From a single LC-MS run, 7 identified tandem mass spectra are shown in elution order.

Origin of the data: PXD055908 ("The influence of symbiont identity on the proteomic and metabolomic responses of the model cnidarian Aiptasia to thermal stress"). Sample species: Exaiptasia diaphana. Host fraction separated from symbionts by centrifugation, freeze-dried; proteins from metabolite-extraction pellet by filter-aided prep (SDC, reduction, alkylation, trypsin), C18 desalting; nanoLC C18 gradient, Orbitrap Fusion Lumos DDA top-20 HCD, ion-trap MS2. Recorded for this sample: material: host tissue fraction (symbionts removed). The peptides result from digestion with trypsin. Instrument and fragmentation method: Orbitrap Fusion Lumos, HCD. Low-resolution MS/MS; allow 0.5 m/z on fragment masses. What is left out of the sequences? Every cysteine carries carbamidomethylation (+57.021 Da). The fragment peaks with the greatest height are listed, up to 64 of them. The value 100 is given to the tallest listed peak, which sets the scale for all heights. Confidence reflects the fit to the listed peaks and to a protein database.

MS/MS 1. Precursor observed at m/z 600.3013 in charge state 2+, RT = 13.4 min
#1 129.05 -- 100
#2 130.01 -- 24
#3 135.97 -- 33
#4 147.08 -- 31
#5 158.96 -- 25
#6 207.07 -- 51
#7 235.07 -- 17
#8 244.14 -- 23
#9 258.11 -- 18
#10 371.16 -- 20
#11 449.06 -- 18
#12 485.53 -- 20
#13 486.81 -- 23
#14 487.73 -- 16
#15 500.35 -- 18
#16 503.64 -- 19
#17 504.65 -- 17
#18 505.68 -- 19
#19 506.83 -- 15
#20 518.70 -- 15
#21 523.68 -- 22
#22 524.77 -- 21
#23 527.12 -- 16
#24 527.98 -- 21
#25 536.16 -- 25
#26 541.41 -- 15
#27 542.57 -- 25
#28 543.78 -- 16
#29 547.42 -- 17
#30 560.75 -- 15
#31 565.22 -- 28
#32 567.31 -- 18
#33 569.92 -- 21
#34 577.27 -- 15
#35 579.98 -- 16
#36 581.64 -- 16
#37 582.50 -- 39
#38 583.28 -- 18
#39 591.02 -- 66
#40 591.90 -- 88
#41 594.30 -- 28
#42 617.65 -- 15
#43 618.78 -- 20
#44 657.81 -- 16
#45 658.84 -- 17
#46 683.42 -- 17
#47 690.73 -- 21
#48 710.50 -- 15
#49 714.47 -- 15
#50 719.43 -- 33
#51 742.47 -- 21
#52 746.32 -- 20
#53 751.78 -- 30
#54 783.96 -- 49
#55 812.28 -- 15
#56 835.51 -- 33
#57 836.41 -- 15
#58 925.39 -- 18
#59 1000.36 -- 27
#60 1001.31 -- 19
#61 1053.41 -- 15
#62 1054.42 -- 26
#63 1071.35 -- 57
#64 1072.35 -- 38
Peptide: KAEEELESHK
P(correct): 98%
Other candidates: none found
Fragment ions: 129.05 = y1-H2O | 147.08 = y1 | 371.16 = y3 | 500.35 = y4 | 536.16 = y9^2 | 591.02 = prec-H2O^2 | 742.47 = y6 | 812.28 = b7-NH3 | 1000.36 = y8 | 1001.31 = y8 isotope | 1053.41 = b9 | 1054.42 = y9-NH3 | 1071.35 = y9 | 1072.35 = y9 isotope

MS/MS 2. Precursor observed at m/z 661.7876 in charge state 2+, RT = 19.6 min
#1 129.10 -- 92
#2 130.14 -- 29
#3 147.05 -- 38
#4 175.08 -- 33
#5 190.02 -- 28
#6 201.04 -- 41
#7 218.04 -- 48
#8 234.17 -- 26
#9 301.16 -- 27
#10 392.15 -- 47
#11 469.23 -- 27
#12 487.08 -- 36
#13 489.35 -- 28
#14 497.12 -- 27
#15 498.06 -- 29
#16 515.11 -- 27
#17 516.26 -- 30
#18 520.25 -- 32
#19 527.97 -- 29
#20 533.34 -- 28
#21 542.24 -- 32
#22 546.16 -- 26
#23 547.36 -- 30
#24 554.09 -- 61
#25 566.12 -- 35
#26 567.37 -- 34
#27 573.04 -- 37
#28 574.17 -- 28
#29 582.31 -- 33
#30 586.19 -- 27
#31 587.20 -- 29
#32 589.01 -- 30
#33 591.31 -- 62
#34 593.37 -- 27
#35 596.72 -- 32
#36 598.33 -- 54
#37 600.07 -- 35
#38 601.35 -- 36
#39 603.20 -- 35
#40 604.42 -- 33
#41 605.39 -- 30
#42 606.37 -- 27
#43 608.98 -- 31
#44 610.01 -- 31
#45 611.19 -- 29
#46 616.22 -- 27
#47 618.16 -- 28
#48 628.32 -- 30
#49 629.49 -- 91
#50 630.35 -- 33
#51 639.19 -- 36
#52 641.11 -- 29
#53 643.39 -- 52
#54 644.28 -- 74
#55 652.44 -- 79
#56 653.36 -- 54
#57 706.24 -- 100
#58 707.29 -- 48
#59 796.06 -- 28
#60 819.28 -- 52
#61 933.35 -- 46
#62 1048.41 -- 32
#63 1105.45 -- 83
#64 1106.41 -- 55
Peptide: GCGDNIDAQSASK
P(correct): 99%
Other candidates: none found
Fragment ions: 147.05 = y1 | 190.02 = a2 | 218.04 = b2 | 234.17 = y2 | 392.15 = y4 | 487.08 = b5-NH3 | 520.25 = y5 | 591.31 = y6 | 652.44 = prec-H2O^2 | 706.24 = y7 | 707.29 = y7 isotope | 819.28 = y8 | 933.35 = y9 | 1048.41 = y10 | 1105.45 = y11 | 1106.41 = y11 isotope

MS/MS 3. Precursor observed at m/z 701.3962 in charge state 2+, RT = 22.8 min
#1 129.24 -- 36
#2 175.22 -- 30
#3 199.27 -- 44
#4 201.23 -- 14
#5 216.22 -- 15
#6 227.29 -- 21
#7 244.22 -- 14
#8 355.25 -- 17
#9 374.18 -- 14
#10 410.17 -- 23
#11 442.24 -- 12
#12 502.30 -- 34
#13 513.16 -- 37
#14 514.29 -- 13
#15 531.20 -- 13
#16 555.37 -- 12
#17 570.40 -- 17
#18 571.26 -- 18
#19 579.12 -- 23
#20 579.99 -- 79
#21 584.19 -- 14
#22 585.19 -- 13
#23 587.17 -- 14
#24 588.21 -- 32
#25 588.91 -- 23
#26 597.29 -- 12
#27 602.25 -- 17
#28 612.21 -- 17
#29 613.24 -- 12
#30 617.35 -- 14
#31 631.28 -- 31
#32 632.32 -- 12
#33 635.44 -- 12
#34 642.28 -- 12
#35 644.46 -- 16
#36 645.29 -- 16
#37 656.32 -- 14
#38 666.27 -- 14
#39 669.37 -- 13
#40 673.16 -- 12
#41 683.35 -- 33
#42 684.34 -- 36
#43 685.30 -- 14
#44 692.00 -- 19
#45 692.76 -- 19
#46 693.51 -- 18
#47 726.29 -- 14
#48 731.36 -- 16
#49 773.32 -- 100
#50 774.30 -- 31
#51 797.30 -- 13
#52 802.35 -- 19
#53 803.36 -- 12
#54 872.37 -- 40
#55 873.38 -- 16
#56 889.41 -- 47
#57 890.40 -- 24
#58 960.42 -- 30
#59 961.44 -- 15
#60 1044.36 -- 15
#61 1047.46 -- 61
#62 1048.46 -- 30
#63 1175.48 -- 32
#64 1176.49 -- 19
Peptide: LIQSASANSNLKR
P(correct): 99%
Other candidates: none found
Fragment ions: 175.22 = y1 | 355.25 = b3 | 442.24 = b4 | 513.16 = b5 | 514.29 = b5 isotope | 588.21 = y11^2 | 617.35 = y5 | 731.36 = y6 | 802.35 = y7 | 803.36 = y7 isotope | 872.37 = b9 | 873.38 = b9 isotope | 889.41 = y8 | 890.40 = y8 isotope | 960.42 = y9 | 961.44 = y9 isotope | 1047.46 = y10 | 1048.46 = y10 isotope | 1175.48 = y11 | 1176.49 = y11 isotope

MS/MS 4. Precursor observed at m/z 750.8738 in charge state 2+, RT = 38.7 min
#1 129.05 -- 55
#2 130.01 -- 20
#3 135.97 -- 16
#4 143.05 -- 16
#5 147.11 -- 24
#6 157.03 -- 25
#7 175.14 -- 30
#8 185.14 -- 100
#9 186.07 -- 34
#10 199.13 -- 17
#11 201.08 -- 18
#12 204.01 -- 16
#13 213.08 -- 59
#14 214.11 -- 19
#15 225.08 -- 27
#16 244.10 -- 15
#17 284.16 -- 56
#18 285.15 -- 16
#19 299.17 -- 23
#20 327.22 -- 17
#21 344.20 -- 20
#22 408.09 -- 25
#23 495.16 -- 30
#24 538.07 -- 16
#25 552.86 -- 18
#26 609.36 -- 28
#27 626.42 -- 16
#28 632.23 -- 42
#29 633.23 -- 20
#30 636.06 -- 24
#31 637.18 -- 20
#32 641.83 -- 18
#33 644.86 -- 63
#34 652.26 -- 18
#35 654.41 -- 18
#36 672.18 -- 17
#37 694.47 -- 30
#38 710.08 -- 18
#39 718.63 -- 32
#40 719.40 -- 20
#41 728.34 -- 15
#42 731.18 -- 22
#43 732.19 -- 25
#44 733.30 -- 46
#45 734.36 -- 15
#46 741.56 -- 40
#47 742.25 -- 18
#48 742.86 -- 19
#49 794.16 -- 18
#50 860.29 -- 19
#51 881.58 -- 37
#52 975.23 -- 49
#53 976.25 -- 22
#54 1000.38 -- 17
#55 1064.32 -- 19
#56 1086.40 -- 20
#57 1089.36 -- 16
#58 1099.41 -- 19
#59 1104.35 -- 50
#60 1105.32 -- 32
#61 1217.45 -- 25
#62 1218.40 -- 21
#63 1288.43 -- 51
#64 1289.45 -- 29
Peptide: IVALEDEVHSTCK
P(correct): 99%
Other candidates: none found
Fragment ions: 129.05 = y1-H2O | 147.11 = y1 | 185.14 = a2 | 213.08 = b2 | 284.16 = b3 | 408.09 = y3 | 495.16 = y4 | 552.86 = y9^2 | 609.36 = y10^2 | 632.23 = y5 | 633.23 = y5 isotope | 644.86 = y11^2 | 694.47 = y12^2 | 731.18 = y6 | 741.56 = prec-H2O^2 | 860.29 = y7 | 975.23 = y8 | 976.25 = y8 isotope | 1086.40 = y9-H2O | 1104.35 = y9 | 1105.32 = y9 isotope | 1217.45 = y10 | 1218.40 = y10 isotope | 1288.43 = y11 | 1289.45 = y11 isotope

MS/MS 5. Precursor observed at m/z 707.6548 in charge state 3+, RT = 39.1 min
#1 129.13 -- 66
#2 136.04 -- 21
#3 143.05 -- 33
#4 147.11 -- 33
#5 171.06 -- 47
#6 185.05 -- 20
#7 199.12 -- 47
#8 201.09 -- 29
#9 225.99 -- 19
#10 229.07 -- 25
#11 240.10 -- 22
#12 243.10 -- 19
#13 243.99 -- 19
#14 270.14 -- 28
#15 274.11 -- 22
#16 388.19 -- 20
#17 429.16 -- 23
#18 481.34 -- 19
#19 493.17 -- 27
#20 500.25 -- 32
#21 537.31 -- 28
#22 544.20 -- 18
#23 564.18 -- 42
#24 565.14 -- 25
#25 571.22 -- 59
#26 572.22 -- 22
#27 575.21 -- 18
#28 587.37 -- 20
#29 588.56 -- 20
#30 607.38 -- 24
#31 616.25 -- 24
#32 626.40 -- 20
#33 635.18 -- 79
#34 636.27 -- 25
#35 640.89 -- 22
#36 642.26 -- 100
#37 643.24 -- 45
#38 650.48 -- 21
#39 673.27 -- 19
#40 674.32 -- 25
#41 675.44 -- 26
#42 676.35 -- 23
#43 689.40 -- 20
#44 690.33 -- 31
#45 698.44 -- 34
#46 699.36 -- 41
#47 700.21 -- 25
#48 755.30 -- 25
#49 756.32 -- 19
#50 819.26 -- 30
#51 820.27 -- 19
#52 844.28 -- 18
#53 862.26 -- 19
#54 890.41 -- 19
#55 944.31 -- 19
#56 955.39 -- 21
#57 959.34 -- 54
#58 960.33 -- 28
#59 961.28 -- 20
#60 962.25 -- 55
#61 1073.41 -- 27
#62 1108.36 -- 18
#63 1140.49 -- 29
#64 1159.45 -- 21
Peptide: VVAAGNSCNQDDAIAAANM[Oxidation]GR
P(correct): 90%
Other candidates: none found
Fragment ions: 171.06 = a2 | 199.12 = b2 | 270.14 = b3 | 493.17 = y4 | 564.18 = y5 | 571.22 = a7 | 607.38 = b12-H2O^2 | 635.18 = y6 | 636.27 = y6 isotope | 699.36 = b14-H2O^2 | 819.26 = y8 | 820.27 = y8 isotope | 862.26 = y16^2 | 890.41 = y9 | 962.25 = y19^2

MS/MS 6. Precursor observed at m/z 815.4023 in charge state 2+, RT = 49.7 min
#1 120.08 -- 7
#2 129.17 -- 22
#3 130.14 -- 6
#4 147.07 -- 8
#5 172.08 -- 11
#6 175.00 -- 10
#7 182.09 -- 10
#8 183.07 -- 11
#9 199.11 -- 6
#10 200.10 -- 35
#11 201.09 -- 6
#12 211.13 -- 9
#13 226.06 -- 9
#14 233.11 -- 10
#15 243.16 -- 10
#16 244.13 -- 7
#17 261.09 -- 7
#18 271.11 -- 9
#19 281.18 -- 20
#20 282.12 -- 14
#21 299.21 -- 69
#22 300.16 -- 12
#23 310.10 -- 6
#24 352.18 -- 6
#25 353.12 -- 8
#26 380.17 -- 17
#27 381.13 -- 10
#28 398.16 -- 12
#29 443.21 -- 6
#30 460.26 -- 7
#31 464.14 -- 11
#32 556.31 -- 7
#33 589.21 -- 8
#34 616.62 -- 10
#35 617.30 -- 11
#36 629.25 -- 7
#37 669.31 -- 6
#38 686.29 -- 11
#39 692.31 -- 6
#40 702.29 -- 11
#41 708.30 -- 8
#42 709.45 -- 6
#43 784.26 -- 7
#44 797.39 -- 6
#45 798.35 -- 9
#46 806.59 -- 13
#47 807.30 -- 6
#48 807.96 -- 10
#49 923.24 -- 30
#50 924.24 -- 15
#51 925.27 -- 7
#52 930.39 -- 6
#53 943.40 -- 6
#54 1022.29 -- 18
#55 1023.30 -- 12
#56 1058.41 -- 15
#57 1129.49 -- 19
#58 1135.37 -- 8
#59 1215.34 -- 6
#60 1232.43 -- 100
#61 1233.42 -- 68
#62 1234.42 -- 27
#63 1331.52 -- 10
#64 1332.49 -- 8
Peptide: QAVVPLVSQEDCER
P(correct): 99%
Other candidates: none found
Fragment ions: 172.08 = a2 | 175.00 = y1 | 182.09 = b2-H2O | 183.07 = b2-NH3 | 200.10 = b2 | 271.11 = a3 | 281.18 = b3-H2O | 299.21 = b3 | 380.17 = b4-H2O | 398.16 = b4 | 464.14 = y3 | 616.62 = y10^2 | 708.30 = y5 | 806.59 = prec-H2O^2 | 923.24 = y7 | 924.24 = y7 isotope | 1022.29 = y8 | 1023.30 = y8 isotope | 1135.37 = y9 | 1215.34 = y10-NH3 | 1232.43 = y10 | 1233.42 = y10 isotope | 1331.52 = y11 | 1332.49 = y11 isotope

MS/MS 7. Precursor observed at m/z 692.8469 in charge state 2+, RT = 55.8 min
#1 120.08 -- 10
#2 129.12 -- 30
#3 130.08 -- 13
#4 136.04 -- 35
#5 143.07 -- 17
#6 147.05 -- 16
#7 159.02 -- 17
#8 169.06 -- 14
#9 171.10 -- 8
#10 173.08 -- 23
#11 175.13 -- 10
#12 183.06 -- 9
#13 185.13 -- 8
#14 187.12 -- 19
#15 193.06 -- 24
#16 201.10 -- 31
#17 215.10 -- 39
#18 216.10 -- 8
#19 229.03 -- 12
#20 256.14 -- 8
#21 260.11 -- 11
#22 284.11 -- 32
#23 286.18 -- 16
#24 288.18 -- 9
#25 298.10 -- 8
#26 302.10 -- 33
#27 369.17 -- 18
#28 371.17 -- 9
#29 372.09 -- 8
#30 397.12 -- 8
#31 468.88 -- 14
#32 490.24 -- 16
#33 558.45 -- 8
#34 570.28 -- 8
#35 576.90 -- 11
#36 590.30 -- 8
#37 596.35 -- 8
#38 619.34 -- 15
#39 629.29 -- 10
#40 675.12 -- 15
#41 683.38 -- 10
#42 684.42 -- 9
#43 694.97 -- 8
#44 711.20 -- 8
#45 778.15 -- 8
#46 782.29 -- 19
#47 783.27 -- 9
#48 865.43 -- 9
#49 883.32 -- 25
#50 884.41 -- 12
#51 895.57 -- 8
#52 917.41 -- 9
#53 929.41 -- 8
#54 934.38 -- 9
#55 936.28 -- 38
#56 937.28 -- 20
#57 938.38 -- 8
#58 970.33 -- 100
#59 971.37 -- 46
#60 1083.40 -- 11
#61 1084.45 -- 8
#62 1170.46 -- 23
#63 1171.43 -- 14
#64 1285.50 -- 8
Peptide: VDSISTYETELK
P(correct): 99%
Other candidates: none found
Fragment ions: 129.12 = y1-H2O | 136.04 = imm Y | 147.05 = y1 | 187.12 = a2 | 215.10 = b2 | 260.11 = y2 | 284.11 = b3-H2O | 302.10 = b3 | 371.17 = y3-H2O | 397.12 = b4-H2O | 490.24 = y4 | 576.90 = y10-H2O^2 | 619.34 = y5 | 782.29 = y6 | 783.27 = y6 isotope | 865.43 = y7-H2O | 883.32 = y7 | 884.41 = y7 isotope | 895.57 = b8 | 970.33 = y8 | 971.37 = y8 isotope | 1083.40 = y9 | 1084.45 = y9 isotope | 1170.46 = y10 | 1171.43 = y10 isotope | 1285.50 = y11